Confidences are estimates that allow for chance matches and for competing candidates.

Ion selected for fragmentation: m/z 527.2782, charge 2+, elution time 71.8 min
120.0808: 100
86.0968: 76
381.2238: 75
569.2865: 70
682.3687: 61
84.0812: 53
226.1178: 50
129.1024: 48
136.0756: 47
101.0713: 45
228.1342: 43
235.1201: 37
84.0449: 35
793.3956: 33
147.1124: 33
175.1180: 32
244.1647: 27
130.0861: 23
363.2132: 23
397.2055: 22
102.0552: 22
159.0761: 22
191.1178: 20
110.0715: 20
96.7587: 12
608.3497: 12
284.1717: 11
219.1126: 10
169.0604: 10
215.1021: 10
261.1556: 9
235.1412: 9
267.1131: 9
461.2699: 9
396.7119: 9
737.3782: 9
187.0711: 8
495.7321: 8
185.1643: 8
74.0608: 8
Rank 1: GSVQLGMPHK - confident, 99%
Molecular formula: C45H76N14O13S
Calculated monoisotopic mass: 1052.5437 Da
Precursor error: -1.8 ppm
Intensity explained: 65%
Annotated peaks: {"147.11": "y1", "284.17": "y2", "381.22": "y3", "569.29": "y5", "682.37": "y6", "129.10": "y1-H2O", "130.09": "y1-NH3", "363.21": "y3-H2O", "793.40": "y7-NH3", "397.21": "y7-NH3++", "226.12": "b3-H2O", "228.13": "internal-VQ", "235.12": "internal-PH", "84.04": "immonium Q-NH3", "84.08": "immonium K-NH3", "86.10": "immonium L/I", "101.07": "immonium Q", "110.07": "immonium H"}

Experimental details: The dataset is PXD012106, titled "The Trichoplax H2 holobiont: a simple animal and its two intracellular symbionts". In terms of species, the sample is from Trichoplax sp. H2. Digest: trypsin. Measured on Q Exactive (HCD).